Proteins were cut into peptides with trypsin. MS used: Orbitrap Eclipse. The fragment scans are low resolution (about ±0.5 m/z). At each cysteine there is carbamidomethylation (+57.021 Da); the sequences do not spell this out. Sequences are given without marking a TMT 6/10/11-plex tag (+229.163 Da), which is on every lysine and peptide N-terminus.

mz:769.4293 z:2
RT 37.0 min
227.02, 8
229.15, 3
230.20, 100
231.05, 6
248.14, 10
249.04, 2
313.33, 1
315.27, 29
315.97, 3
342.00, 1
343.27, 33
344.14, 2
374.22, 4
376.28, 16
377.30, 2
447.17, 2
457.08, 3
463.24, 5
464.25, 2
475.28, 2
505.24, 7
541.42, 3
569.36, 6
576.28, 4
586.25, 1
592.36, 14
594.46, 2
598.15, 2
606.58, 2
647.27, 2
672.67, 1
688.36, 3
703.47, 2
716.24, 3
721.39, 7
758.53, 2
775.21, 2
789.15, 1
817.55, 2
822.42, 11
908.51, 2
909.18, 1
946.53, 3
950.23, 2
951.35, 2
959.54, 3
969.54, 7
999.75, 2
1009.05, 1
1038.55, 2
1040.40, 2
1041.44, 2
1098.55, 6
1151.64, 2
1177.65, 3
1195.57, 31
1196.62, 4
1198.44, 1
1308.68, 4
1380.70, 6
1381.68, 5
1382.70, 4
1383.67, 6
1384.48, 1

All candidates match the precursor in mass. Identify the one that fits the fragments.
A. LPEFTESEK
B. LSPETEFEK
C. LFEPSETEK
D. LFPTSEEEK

(A)
b and y ions that find a matching peak: 14 for A, 5 for B, 8 for C and 8 for D.

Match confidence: secure, 99%
What each peak is: a1 at 315.27, b1 at 343.27, y1 at 376.28, y1 13C at 377.30, y2 at 505.24, a3 at 541.42, b3 at 569.36, y3 at 592.36, a4 at 688.36, y4 at 721.39, b5 at 817.55, y5 at 822.42, b6 at 946.53, y6 at 969.54, y7 at 1098.55, y8-H2O at 1177.65, y8 at 1195.57, y8 13C at 1196.62